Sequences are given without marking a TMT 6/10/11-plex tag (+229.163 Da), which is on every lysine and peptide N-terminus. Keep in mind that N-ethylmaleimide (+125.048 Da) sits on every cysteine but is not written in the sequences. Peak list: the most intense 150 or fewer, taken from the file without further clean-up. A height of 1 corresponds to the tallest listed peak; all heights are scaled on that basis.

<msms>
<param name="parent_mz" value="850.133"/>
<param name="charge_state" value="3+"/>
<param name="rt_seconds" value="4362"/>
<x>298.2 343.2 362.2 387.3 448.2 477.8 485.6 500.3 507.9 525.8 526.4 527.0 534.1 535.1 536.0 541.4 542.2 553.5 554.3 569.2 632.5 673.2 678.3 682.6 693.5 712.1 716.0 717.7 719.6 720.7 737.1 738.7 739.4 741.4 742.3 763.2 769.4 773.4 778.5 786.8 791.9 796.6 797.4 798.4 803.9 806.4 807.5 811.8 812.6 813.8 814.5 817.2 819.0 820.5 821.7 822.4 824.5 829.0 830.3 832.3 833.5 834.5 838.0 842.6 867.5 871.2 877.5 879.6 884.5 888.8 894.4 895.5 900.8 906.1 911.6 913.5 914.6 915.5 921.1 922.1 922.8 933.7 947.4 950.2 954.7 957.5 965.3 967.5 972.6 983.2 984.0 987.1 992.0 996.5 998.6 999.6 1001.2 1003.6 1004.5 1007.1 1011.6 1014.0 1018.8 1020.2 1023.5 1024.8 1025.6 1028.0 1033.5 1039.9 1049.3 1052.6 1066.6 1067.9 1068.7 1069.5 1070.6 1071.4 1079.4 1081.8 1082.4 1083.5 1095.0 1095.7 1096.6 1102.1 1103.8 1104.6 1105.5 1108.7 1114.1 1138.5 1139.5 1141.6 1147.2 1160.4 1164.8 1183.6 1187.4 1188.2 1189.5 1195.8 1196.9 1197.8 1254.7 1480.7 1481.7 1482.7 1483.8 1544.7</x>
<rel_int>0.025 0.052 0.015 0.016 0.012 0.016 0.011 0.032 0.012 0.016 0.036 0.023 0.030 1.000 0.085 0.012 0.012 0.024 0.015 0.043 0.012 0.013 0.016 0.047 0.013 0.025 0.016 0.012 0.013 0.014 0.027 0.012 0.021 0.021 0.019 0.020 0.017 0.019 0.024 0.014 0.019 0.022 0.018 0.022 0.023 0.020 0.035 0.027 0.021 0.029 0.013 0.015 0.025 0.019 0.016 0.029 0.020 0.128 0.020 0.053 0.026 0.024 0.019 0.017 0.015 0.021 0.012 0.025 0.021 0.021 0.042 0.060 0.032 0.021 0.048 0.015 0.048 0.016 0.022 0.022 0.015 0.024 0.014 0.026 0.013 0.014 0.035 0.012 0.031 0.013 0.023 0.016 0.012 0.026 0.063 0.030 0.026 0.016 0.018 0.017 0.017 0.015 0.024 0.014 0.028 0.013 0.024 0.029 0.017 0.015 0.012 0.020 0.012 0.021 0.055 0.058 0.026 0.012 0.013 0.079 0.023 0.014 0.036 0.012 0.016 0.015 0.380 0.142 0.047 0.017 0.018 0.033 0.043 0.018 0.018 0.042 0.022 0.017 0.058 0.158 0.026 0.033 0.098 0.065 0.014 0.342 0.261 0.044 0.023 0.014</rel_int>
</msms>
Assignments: 343.2 (b1), 500.3 (y4), 535.1 (y7++), 739.4 (b4), 998.6 (y14++), 1068.7 (y7), 1103.8 (y16++), 1480.7 (b10), 1481.7 (b10 isotope)
Hits: {"LPLWQQACADPNKIPDR": "99%"}
Mods: only the fixed ones; Formula: C109[13C]8H184N28[15N]2O31S; Matched intensity: 37%; Source protein: BAR/IMD domain-containing adapter protein 2 (Baiap2, Q8BKX1); Protein positions: 223-239

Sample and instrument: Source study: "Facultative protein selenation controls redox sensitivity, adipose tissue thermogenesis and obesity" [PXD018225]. The sample analysed here came from Mus musculus. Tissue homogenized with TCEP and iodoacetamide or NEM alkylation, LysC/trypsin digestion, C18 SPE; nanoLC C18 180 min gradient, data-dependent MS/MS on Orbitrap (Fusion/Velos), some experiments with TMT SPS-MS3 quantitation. Proteins were subjected to digestion with trypsin. Spectra were acquired by CID fragmentation; the instrument was LTQ Orbitrap Velos. Expect fragment mass errors of up to 0.5 m/z.